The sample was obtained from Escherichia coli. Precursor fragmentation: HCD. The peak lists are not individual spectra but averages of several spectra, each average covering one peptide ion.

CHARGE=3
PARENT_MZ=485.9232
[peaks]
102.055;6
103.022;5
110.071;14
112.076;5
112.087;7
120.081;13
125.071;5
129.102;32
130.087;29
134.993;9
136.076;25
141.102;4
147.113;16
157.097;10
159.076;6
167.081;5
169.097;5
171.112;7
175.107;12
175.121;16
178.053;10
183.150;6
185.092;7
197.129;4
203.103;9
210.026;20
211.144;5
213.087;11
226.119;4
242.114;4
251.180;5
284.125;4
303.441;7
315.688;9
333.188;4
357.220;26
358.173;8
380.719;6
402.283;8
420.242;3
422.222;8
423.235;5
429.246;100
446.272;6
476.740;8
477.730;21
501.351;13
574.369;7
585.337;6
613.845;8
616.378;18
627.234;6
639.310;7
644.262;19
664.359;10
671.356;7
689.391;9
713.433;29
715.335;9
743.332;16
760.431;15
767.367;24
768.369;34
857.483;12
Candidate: NDEREVPDVVRK (confidence 99%)
Mods: none | Elemental formula: C60H102N20O22 | Theoretical neutral mass: 1454.7478 Da | Explained intensity: 32% | Backbone bonds with an ion: 8 of 11
Ion assignments:
102.055 → immonium E
112.087 → immonium R-NH3
129.102 → y1-H2O
130.087 → y1-NH3
147.113 → y1
251.180 → y4++
357.220 → y6++
402.283 → y3
501.351 → y4
613.845 → y10++
616.378 → y5
627.234 → b5-NH3
644.262 → b5
671.356 → y11++
713.433 → y6
715.335 → a6
743.332 → b6